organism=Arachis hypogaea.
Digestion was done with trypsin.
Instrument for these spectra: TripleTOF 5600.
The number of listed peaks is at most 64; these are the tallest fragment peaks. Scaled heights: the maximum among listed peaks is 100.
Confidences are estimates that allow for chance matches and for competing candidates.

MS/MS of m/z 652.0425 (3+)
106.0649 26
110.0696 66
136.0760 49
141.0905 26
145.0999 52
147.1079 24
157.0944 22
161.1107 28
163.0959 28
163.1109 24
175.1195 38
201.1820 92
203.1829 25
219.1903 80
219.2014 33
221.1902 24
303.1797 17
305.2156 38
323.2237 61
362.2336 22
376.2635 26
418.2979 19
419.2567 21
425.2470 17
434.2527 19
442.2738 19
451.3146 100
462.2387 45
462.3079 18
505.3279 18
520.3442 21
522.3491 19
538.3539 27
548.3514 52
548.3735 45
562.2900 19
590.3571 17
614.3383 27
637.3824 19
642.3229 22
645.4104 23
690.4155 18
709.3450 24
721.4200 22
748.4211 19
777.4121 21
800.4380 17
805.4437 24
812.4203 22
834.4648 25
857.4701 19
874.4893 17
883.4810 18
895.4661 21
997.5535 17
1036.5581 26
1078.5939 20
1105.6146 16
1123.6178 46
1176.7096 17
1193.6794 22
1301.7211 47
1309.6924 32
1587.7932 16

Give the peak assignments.
451.3146,y1
548.3735,y2
590.3571,b2
777.4121,b4-NH3
1036.5581,b6
1105.6146,b7-H2O
1123.6178,b7
1309.6924,b9

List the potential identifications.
{"(itraq8)-REGFELSVSPPK(itraq8)": "secure"}

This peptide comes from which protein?
Tr-type G domain-containing protein (Ahy_A03g015151, A0A445DZV0), residues 447 to 458 (not unique: other genes encoding it, 1).

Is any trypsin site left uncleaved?
1 found, after R1.